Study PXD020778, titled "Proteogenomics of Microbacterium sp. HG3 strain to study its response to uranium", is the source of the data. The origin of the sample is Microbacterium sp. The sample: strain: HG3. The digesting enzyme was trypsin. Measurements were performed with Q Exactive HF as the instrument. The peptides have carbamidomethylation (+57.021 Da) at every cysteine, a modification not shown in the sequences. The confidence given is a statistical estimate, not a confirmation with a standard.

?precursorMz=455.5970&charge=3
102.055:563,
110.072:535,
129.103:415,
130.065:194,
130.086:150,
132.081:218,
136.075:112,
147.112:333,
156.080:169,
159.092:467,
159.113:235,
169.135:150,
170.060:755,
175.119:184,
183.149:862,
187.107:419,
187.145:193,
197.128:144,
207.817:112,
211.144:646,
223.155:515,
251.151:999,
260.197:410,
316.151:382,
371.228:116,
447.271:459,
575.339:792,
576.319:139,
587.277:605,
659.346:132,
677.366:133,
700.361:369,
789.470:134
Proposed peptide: HLPVETISVELK - 0.99
PTMs: none; Molecular formula: C62H105N15O19; Bonds covered: 7 of 11
Fragment annotation: 102.055 imm. E, 110.072 imm. H, 129.103 y1-H2O, 130.086 y1-NH3, 147.112 y1, 159.113 internal-SV-CO, 169.135 internal-PV-CO, 183.149 internal-LP-CO, 187.107 internal-SV, 197.128 internal-PV, 211.144 internal-LP, 223.155 a2, 251.151 b2, 260.197 y2, 316.151 internal-SVE, 371.228 y3-H2O, 447.271 b4, 575.339 y5, 576.319 b5, 659.346 b6-H2O, 677.366 b6, 789.470 y7